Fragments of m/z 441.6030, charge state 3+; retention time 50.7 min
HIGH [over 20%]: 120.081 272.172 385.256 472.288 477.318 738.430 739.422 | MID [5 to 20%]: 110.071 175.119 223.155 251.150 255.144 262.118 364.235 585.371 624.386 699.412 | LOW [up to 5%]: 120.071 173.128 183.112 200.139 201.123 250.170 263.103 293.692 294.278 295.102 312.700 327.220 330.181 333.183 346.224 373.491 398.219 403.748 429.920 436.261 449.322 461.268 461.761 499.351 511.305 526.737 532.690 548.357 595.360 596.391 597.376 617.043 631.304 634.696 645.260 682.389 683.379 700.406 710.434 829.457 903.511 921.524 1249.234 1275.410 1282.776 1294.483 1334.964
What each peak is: {"472.288": "y4", "477.318": "b4", "120.081": "immonium F", "738.430": "b6", "272.172": "y2", "385.256": "y3", "585.371": "y5", "624.386": "b5", "364.235": "b3", "251.150": "b2", "255.144": "y2-17", "175.119": "y1", "223.155": "a2", "110.071": "immonium H", "699.412": "y6", "262.118": "internal FN", "346.224": "b3-18", "596.391": "a5", "921.524": "b8-17", "449.322": "a4", "710.434": "a6", "173.128": "internal IS-28", "312.700": "b5(2+)", "682.389": "y6-17", "201.123": "internal IS", "461.268": "b8-17(2+)", "183.112": "internal IS-18", "829.457": "y7-17"}
Best candidate: HILLFNISIPR (confidence 99%)
PTMs: none; Calculated mass: 1321.7870 Da; Matched intensity: 81%; Bonds covered: 9 of 10; Precursor neutral mass: 1321.787 Da; Residues whose order the peaks leave open: H1-I2

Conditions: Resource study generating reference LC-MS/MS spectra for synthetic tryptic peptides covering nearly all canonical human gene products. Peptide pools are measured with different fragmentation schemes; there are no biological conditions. The sample: run type: standard. The method of fragmentation was HCD. The peptides are synthetic standards.